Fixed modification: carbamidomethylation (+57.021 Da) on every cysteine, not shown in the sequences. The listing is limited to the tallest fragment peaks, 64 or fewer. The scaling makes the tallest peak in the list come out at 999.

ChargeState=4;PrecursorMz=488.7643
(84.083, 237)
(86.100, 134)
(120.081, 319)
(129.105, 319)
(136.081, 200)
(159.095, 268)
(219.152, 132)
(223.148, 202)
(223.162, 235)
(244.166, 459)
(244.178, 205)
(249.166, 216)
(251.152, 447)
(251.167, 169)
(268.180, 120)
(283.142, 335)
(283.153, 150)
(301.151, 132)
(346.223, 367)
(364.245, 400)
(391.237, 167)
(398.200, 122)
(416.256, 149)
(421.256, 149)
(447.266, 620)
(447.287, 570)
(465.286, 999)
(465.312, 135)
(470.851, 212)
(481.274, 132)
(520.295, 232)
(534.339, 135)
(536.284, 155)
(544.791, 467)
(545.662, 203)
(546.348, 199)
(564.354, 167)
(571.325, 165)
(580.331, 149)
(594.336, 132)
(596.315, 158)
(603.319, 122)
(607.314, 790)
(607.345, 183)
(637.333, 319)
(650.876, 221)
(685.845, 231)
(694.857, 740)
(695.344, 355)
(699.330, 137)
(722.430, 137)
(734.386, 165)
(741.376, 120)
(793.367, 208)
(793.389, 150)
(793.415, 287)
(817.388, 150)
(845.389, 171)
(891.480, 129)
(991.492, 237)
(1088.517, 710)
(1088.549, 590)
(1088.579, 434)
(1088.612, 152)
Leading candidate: HIITVDGKPPTWSEFPK, probability 99%
Cleavages seen: 10 of 16 | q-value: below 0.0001 | From protein: Fatty acid CoA ligase Acsl3 (ACSL3, O95573) | Protein positions: 233-249 | Measured neutral mass: 1951.028 Da | Stretches of unproven order: H1-I2, I3-T4, G7-K8, P10-T11, S13-E14, P16-K17
What each peak is:
mz,ion
86.100,L/I immonium
120.081,F immonium
159.095,W immonium
244.166,y2+
251.152,b2+
301.151,int DGK
346.223,b3-H2O+
391.237,y3+
465.286,b4+
481.274,b9++
546.348,b5-H2O+
564.354,b5+
571.325,b11-H2O++
580.331,b11++
607.314,y5+
637.333,y11++
685.845,y12-H2O++
694.857,y12++
793.389,y6+
991.492,y8+
1088.549,y9+

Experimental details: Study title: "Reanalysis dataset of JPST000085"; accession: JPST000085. The specimen is from Homo sapiens. Protease used: trypsin. The mass spectrometer was TripleTOF 5600.